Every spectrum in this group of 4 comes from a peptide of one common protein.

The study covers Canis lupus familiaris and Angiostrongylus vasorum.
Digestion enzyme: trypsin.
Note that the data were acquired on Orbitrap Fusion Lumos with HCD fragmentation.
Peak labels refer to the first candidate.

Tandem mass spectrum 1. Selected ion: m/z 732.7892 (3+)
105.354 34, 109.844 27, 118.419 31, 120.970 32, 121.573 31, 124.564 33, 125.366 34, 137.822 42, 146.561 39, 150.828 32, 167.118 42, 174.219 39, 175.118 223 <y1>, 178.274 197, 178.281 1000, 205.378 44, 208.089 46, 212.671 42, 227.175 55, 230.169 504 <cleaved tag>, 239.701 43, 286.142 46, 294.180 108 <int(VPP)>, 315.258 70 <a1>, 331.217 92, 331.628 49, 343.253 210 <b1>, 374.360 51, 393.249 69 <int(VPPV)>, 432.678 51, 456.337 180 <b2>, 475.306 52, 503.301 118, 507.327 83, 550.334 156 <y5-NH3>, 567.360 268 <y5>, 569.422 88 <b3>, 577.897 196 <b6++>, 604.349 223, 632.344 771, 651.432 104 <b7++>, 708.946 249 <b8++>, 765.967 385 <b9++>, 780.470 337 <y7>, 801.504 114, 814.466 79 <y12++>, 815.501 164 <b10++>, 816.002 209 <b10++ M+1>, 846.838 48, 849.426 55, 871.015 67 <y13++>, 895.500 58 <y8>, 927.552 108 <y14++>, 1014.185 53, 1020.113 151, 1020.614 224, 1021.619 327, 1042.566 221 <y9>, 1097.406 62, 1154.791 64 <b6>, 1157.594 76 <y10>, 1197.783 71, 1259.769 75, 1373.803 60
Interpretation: (tmt)-LLLLK(tmt)DFDNVPPVVR 99%

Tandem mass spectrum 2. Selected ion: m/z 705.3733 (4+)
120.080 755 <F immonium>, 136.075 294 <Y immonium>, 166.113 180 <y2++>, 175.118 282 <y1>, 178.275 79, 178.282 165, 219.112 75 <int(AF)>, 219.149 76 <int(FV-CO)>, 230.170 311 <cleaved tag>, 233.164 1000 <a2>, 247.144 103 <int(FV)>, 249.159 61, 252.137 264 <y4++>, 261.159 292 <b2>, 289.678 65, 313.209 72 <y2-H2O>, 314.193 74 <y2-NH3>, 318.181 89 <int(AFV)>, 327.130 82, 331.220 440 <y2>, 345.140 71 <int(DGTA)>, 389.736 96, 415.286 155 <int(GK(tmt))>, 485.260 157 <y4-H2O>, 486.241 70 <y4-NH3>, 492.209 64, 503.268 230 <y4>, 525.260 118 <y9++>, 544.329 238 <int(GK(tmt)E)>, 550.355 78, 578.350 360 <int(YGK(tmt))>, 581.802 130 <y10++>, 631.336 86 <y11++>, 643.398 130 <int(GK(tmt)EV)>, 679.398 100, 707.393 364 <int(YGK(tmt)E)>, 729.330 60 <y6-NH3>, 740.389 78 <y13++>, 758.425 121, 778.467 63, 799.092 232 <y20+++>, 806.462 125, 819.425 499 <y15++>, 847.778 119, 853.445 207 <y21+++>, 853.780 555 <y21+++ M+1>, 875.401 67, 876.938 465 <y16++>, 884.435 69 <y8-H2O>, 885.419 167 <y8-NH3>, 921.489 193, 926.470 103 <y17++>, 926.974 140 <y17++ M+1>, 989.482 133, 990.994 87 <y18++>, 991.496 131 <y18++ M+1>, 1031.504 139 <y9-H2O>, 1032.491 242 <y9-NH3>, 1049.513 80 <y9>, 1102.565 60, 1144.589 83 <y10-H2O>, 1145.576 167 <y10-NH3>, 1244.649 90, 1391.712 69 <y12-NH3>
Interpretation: FLYGK(tmt)EVDGTAFVIFGVQDGDRR 99%

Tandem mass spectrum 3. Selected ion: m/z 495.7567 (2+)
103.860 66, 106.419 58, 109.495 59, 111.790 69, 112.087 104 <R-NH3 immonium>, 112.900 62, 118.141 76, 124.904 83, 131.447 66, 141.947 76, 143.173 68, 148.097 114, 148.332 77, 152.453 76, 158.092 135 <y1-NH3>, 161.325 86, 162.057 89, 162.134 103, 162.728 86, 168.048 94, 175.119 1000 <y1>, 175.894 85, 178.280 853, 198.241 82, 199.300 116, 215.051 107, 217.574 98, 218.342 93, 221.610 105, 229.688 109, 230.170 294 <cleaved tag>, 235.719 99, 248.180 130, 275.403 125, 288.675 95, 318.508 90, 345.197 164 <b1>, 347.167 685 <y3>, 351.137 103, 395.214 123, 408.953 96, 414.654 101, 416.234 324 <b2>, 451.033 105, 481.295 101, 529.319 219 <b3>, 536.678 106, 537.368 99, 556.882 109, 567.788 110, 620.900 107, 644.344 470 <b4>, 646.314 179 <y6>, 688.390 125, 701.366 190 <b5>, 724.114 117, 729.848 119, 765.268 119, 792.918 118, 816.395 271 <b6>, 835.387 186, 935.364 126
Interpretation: (tmt)-DAIDGDR 95%

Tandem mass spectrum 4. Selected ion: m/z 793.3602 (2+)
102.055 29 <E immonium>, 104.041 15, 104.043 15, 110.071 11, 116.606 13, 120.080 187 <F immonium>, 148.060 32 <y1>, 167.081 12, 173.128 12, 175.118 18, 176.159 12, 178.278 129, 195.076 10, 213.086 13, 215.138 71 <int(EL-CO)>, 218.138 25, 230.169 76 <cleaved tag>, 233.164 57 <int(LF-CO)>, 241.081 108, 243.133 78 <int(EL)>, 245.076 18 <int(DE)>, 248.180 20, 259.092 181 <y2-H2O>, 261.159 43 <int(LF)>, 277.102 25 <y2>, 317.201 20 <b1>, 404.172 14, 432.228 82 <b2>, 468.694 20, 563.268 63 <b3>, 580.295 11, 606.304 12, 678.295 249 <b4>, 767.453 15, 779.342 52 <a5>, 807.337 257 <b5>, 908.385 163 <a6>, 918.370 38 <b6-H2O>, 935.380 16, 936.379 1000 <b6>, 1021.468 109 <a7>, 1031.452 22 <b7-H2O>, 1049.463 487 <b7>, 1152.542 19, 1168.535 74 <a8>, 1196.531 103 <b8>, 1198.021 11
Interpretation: (tmt)-SDMDEELFLEE 99%

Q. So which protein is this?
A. Complement C3 (C3, A0A8C0NYP3, Canis lupus).